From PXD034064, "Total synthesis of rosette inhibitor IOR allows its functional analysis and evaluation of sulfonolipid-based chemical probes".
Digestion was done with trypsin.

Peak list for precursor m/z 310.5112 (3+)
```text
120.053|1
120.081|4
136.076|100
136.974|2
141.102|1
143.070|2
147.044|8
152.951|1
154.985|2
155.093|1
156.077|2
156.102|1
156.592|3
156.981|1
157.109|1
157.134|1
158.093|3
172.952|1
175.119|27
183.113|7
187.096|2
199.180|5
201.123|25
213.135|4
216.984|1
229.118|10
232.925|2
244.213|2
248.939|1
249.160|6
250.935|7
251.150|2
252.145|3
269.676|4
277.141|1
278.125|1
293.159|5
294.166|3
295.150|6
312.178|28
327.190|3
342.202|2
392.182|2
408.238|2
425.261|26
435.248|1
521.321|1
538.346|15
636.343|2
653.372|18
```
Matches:
1. YLDLIHR, moderate, 75%
2. YLDLLHR, very weak, 25%
Precursor neutral mass: 928.512 Da
Peaks accounted for for the first candidate:
- 136.076: imm. Y
- 156.592: y2 2+
- 157.109: y1-H2O
- 158.093: y1-NH3
- 175.119: y1
- 201.123: internal LD-CO
- 213.135: y3 2+
- 229.118: internal LD
- 249.160: a2
- 251.150: internal IH
- 269.676: y4 2+
- 294.166: y2-H2O
- 295.150: y2-NH3
- 312.178: y2
- 327.190: y5 2+
- 342.202: internal LDL
- 392.182: b3
- 408.238: y3-NH3
- 425.261: y3
- 521.321: y4-NH3
- 538.346: y4
- 636.343: y5-NH3
- 653.372: y5